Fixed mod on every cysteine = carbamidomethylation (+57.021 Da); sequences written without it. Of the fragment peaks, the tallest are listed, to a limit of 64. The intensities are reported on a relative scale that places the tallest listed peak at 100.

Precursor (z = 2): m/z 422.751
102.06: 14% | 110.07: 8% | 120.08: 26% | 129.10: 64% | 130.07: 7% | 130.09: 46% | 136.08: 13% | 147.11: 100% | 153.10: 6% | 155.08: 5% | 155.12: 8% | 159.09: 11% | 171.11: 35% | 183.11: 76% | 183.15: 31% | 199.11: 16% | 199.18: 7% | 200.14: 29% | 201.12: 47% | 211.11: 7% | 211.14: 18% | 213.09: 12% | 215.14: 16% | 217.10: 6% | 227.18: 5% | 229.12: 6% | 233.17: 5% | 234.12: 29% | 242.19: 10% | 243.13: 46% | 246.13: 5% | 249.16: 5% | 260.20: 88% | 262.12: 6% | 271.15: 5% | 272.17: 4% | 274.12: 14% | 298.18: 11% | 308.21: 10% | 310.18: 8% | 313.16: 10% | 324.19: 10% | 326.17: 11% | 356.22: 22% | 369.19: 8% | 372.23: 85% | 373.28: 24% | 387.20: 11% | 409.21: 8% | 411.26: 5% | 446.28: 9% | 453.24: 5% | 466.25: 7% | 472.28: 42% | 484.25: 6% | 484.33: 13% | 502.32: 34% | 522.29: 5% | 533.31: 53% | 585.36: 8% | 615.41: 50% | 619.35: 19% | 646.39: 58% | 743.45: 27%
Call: TPLSWIK
Estimated confidence: almost certain, 99%
Could also be: none
Formula: C41H65N9O10; Order not shown by the fragments: none
Annotated peaks: {"147.11": "y1", "260.20": "y2", "446.28": "y3", "533.31": "y4", "646.39": "y5", "743.45": "y6", "372.23": "y6(2+)", "199.11": "b2", "129.10": "y1-H2O", "130.09": "y1-NH3", "242.19": "y2-H2O", "171.11": "a2", "298.18": "internal-PLS", "369.19": "internal-LSW-H2O", "387.20": "internal-LSW", "159.09": "imm W"}

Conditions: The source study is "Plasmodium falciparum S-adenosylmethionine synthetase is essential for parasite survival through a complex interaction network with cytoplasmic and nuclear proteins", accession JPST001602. Sample details: organism: Plasmodium falciparum; strain: NF54; extract: streptavidin pull-down of biotinylated proteins; method: nanoLC-MS/MS Orbitrap Exploris 480 DDA positive mode. Digestion protease: trypsin. Fragmented using HCD.